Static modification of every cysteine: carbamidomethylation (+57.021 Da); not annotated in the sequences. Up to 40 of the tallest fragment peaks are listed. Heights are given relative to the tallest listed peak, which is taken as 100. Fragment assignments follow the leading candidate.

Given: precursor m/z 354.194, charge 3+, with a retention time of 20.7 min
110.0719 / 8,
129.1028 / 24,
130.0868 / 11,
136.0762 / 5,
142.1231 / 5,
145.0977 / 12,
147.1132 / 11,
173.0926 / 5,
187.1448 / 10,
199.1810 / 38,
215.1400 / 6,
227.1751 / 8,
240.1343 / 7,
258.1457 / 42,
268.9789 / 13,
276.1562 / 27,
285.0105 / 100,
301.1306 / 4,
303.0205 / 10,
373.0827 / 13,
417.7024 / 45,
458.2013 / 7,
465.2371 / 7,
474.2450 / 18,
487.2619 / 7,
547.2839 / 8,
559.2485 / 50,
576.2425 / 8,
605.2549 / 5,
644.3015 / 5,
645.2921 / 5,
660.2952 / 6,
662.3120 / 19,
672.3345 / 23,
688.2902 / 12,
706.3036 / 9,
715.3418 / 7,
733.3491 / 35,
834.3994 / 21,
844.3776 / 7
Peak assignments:
- y1 +K, 147.1132
- y2 +E, 276.1562
- y4 +RD, 547.2839
- y5 +D, 662.3120
- y6 +A, 733.3491
- y7 +T, 834.3994
- y7²⁺, 417.7024
- y8²⁺ +L, 474.2450
- b2 +IL, 227.1751
- y1-H2O, 129.1028
- y1-NH3, 130.0868
- y2-H2O, 258.1457
- y5-H2O, 644.3015
- y5-NH3, 645.2921
- y6-H2O, 715.3418
- y8-H2O²⁺, 465.2371
- a2, 199.1810
- int. TA-CO, 145.0977
- int. TA, 173.0926
- int. LT-CO, 187.1448
- int. LT, 215.1400
- int. ADRD, 458.2013
Interpretation: ILTADRDEK [very high, 99%]
Mods: none | Matched intensity: 56% | Backbone bonds with an ion: 7 of 8 | Protein: tRNA (guanine-N(7)-)-methyltransferase non-catalytic subunit WDR4 (WDR4, P57081) | Precursor neutral mass: 1059.560 Da

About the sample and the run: The sample was obtained from Homo sapiens. Tandem mass spectra were obtained by HCD.